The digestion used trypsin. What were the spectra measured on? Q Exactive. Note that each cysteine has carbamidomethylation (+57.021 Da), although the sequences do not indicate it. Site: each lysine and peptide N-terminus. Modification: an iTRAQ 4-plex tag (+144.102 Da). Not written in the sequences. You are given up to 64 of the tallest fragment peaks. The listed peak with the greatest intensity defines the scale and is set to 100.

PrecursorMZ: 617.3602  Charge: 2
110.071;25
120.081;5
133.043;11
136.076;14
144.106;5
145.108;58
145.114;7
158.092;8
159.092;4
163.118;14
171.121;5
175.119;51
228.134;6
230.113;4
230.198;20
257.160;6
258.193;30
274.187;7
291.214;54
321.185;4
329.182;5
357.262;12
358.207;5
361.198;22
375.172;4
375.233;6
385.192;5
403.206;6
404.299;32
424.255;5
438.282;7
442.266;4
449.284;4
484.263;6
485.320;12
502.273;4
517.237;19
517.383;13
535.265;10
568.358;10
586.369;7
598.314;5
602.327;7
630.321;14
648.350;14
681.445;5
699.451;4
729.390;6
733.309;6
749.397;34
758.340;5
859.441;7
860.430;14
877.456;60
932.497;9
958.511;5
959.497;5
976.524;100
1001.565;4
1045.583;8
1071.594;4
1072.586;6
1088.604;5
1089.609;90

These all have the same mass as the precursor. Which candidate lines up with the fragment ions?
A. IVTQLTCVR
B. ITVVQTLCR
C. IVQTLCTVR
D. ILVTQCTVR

C, sequence IVQTLCTVR. b and y ion matches: 10 for A, 3 for B, 13 for C and 7 for D.

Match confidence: 99%
Assigned peaks:
y8: 976.524
y7: 877.456
cleaved tag: 145.108
y1: 175.119
y6: 749.397
b1: 258.193
a1: 230.198
y5: 648.350
y7-NH3: 860.430
b2: 357.262
b3: 485.320
imm(C(cam)): 133.043
b4-H2O: 568.358
y4: 535.265
y1-NH3: 158.092
y7-H2O: 859.441
y2: 274.187
b4: 586.369
y2-NH3: 257.160
VQ internal: 228.134
y3: 375.233
y8-NH3: 959.497
VQT internal: 329.182
b5-H2O: 681.445
y3-NH3: 358.207
y8-H2O: 958.511
TLC internal: 375.172
b5: 699.451
QT internal: 230.113
VQTL internal: 442.266